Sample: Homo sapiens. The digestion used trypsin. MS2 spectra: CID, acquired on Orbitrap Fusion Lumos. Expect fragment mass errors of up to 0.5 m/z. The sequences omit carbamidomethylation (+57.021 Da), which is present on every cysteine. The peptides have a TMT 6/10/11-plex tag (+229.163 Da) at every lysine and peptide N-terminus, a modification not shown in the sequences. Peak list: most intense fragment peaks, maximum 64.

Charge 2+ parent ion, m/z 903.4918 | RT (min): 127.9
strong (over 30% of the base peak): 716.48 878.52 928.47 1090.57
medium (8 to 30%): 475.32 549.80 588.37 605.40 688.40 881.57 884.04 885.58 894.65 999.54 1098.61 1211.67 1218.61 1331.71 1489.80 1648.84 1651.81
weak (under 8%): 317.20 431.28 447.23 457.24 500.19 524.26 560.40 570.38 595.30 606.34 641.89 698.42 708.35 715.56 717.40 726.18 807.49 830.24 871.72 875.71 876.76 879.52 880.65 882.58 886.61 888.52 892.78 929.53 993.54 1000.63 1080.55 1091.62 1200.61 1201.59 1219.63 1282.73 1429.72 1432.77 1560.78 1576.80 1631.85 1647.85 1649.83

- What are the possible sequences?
  SGTLQPDAVLAFMAR (prob. 0.99)

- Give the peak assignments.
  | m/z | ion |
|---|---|
| 317.20 | b1 |
| 447.23 | a3 |
| 457.24 | b3-H2O |
| 475.32 | b3 |
| 524.26 | y4 |
| 560.40 | a4 |
| 570.38 | b4-H2O |
| 588.37 | b4 |
| 595.30 | y5 |
| 688.40 | a5 |
| 698.42 | b5-H2O |
| 708.35 | y6 |
| 716.48 | b5 |
| 717.40 | b5 13C |
| 807.49 | y7 |
| 878.52 | y8 |
| 879.52 | y8 13C |
| 894.65 | precursor-H2O++ |
| 928.47 | b7 |
| 929.53 | b7 13C |
| 993.54 | y9 |
| 999.54 | b8 |
| 1000.63 | b8 13C |
| 1080.55 | b9-H2O |
| 1090.57 | y10 |
| 1091.62 | y10 13C |
| 1098.61 | b9 |
| 1200.61 | y11-H2O |
| 1201.59 | y11-NH3 |
| 1211.67 | b10 |
| 1218.61 | y11 |
| 1219.63 | y11 13C |
| 1282.73 | b11 |
| 1331.71 | y12 |
| 1429.72 | b12 |
| 1432.77 | y13 |
| 1489.80 | y14 |
| 1560.78 | b13 |
| 1631.85 | b14 |

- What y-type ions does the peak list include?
  y4, y5, y6, y7, y8, y9, y10, y11, y12, y13 and y14.